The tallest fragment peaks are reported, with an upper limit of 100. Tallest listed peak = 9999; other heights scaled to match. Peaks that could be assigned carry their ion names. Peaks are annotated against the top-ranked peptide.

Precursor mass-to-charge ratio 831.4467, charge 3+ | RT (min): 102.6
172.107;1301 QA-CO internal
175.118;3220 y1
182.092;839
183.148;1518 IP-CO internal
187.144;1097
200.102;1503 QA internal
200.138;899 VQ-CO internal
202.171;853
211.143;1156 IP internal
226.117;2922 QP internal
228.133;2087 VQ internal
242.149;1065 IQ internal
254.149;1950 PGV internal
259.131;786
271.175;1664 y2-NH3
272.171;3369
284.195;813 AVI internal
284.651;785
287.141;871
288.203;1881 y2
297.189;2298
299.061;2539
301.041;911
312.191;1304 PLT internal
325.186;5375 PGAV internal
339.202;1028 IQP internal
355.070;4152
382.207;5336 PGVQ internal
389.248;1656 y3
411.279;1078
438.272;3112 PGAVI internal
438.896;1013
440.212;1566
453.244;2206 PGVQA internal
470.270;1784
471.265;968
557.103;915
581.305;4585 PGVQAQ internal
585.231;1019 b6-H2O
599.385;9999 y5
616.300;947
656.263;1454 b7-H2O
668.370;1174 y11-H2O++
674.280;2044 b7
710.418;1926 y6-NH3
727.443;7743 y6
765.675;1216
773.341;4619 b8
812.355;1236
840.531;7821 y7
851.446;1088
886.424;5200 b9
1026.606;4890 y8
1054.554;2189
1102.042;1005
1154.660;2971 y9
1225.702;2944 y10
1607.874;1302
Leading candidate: EGFDPGAVIPGVQAQWIQPLTIR
Confidence: 0.99
PTMs: none | Order not shown by the fragments: E1-A7, P10-Q13, P19-L20

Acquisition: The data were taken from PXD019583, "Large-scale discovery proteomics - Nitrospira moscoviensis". Species of origin: Nitrospira moscoviensis. Sample conditions: run type: fraction series; strain: M-1; genome: NZ_CP011801.1; material: cells; medium: NOB mineral salts medium with nitrite; setting: membrane bioreactor, steady state; extract: soluble protein fraction, high pH reversed-phase fractionated; fraction: high pH fraction 7. Proteins were subjected to digestion with trypsin. Recorded on Q Exactive.